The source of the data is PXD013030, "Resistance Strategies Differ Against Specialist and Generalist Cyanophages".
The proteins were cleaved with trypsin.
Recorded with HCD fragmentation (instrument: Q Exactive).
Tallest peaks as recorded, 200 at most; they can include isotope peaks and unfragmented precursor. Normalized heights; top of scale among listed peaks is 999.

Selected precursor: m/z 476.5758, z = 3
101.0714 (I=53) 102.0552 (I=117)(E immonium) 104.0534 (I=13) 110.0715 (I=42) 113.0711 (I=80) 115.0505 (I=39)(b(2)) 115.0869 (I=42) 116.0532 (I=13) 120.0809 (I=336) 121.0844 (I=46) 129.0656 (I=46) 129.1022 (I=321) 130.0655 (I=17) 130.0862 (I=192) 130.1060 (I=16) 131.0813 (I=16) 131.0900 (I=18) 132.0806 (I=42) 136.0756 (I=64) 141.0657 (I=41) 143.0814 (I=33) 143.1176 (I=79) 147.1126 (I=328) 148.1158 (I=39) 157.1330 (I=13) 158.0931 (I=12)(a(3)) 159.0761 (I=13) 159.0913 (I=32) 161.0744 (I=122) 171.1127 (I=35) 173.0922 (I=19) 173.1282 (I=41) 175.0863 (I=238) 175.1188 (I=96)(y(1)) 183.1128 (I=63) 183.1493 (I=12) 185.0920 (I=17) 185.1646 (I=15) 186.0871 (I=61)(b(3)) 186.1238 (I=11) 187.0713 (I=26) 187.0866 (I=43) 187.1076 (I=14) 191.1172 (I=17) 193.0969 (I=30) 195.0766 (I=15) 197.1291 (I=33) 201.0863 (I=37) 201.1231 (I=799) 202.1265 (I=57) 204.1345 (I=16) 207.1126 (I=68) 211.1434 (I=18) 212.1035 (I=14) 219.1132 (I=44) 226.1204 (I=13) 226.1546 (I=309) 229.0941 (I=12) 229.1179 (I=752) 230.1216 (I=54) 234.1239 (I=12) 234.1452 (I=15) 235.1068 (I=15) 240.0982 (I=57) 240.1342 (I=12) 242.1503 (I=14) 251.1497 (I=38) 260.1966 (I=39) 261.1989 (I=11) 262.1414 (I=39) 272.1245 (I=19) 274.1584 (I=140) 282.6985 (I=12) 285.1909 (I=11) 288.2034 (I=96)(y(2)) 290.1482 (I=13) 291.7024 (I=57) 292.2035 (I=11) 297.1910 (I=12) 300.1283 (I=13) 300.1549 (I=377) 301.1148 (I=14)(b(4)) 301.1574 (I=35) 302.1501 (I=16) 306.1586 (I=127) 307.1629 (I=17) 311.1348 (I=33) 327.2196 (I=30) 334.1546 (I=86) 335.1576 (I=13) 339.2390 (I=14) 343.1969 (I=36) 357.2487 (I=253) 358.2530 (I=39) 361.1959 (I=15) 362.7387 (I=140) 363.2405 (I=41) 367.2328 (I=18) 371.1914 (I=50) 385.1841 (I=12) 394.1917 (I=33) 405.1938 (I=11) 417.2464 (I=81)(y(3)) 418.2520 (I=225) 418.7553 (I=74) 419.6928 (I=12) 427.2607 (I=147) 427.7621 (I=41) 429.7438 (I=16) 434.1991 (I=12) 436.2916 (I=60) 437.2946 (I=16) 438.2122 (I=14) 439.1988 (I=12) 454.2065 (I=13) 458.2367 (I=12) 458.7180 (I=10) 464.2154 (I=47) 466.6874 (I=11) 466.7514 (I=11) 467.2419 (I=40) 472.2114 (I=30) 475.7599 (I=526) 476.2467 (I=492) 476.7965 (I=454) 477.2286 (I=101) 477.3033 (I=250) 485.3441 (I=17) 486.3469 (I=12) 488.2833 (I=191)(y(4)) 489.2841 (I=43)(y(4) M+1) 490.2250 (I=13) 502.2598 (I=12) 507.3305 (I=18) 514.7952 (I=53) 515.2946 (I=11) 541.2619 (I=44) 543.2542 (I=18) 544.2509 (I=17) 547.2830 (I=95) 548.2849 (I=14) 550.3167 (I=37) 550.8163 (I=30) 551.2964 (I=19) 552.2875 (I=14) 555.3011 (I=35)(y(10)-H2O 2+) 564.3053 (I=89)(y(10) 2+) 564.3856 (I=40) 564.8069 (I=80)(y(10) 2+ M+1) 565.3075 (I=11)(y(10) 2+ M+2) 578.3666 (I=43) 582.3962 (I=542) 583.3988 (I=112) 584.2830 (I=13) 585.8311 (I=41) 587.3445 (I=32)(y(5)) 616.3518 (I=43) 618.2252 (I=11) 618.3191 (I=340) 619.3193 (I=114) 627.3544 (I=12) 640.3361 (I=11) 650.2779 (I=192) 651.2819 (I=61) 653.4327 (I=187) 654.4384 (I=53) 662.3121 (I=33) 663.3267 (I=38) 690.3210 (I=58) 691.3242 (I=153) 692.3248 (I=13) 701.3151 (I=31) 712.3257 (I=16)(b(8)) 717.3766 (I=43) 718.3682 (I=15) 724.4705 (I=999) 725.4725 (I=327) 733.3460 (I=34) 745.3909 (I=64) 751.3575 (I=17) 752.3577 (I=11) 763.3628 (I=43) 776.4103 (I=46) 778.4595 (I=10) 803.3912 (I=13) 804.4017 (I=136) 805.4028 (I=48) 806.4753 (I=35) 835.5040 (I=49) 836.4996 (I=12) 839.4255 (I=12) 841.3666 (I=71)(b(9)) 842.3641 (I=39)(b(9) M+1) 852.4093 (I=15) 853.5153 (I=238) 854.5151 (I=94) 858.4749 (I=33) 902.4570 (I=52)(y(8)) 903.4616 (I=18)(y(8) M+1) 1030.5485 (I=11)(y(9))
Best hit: GGADPKGEEVAELR
Confidence: highly likely
Modifications: none
Molecular formula: C59H98N18O23
Error: +0.2 ppm
Explained intensity: 8%
Backbone bonds with an ion: 11 of 13
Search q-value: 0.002
Stretches of unproven order: G7-E8